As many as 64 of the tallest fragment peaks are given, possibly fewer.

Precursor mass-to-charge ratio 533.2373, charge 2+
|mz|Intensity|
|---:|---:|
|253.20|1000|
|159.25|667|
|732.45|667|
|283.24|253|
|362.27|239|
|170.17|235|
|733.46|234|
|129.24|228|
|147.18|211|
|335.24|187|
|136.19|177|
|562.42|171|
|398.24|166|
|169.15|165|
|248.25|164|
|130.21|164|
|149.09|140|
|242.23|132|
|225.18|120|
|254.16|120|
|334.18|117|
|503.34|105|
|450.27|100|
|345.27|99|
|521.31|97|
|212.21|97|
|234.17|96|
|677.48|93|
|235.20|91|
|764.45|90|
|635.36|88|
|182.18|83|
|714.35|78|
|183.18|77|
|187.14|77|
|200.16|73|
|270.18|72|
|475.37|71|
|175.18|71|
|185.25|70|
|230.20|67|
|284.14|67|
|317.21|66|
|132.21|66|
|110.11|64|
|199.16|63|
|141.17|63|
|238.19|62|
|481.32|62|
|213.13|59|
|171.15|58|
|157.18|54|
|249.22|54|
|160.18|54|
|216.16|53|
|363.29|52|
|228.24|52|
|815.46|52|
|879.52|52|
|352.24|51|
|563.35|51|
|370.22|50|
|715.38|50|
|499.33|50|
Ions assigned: 147.18: y1; 234.17: y2; 335.24: y3; 450.27: y4; 521.31: y5; 635.36: y6; 732.45: y7; 879.52: y8; 334.18: b2; 129.24: y1-H2O; 216.16: y2-H2O; 317.21: y3-H2O; 733.46: y7+i
Proposed peptide: WM[Oxidation]PNADTSK [99%]
Theoretical neutral mass: 1064.4597 Da
Precursor mass error: +0.3 ppm
Explained intensity: 26%
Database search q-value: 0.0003
Measured neutral mass: 1064.460 Da

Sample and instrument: Origin (species): Apis mellifera. Conditions of this sample: material: hemocytes; extract: cell-surface tryptic shaving peptides. Digested with trypsin. The instrument was Orbitrap Exploris 240, and the fragmentation method was HCD. MS2 resolution: low (0.5 m/z tolerance).